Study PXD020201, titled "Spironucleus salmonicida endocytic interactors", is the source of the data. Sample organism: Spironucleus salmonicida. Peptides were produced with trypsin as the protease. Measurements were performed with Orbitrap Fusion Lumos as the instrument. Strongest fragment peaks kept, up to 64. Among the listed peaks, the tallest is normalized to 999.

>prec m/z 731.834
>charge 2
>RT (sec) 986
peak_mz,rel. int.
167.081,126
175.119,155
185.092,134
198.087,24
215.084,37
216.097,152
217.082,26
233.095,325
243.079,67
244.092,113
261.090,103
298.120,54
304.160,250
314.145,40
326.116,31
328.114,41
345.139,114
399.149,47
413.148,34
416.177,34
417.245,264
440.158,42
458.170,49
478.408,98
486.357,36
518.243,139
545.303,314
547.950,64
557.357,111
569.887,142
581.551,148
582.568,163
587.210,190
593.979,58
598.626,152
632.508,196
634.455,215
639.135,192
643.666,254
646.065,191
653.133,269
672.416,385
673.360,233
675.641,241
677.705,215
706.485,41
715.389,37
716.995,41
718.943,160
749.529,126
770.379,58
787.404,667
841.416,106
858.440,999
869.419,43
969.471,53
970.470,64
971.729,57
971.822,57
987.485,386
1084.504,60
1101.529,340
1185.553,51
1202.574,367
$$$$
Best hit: EMTNEANQQLER
ID confidence: 99%
Mods: none
Formula: C57H95N19O24S
Calculated mass: 1461.6518 Da
Matched intensity: 56%
Bond coverage: 10 of 11
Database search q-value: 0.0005
Taxon: Spironucleus salmonicida
Order taken from the database: E1-M2
Ion assignments: {"y1": 175.12, "y2": 304.16, "y3": 417.25, "y4": 545.30, "y5": 673.36, "y6": 787.40, "y7": 858.44, "y8": 987.49, "y9": 1101.53, "y10": 1202.57, "b2": 261.09, "y6-NH3": 770.38, "y7-NH3": 841.42, "y8-H2O": 969.47, "y9-NH3": 1084.50, "y10-NH3": 1185.55, "b2-H2O": 243.08, "b4-H2O": 458.17, "b5-H2O": 587.21, "a2": 233.10, "internal TN-H2O": 198.09, "internal TN": 216.10, "internal NE": 244.09, "internal ANQ": 314.15, "internal TNE": 345.14, "internal TNEA": 416.18, "y8-H2O iso1": 970.47}